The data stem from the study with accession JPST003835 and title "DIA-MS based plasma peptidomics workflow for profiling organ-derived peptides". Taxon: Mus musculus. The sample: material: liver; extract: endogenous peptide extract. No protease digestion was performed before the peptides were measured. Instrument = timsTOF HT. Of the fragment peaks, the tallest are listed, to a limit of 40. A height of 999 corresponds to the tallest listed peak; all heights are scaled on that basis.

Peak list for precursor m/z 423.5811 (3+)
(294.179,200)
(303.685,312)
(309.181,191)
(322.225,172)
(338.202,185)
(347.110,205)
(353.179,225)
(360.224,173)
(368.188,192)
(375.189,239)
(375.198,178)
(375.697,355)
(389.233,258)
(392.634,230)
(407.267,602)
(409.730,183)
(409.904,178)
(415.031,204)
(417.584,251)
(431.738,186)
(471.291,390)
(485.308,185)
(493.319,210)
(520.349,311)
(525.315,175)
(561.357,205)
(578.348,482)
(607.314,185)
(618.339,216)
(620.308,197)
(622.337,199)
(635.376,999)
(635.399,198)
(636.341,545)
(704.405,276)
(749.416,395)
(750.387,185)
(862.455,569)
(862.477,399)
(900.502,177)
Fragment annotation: y(2) 294.179; y(5)-H2O++ 309.181; b(6)++ 375.198; y(3) 407.267; p-H2O+++ 417.584; b(7)++ 431.738; b(4) 471.291; y(4) 520.349; y(9)++ 578.348; y(5)-NH3 618.339; y(5) 635.376; b(7) 862.477
Best candidate: [+42.0106]-AKKTYDLLFK
Certainty: firm
Modified residues: acetylation on the N-terminus
Elemental formula: C61H97N13O16
Calculated mass: 1267.7176 Da
Error: +3.0 ppm
Explained intensity: 39%
Backbone bonds with an ion: 6 of 9
Source protein: Ras-related protein Rab-10 (Rab10, P61027)
Protein positions: 2-11
Protein's organism: Mus musculus
Observed mass: 1267.721 Da
Order not shown by the fragments: K2-T4, F9-K10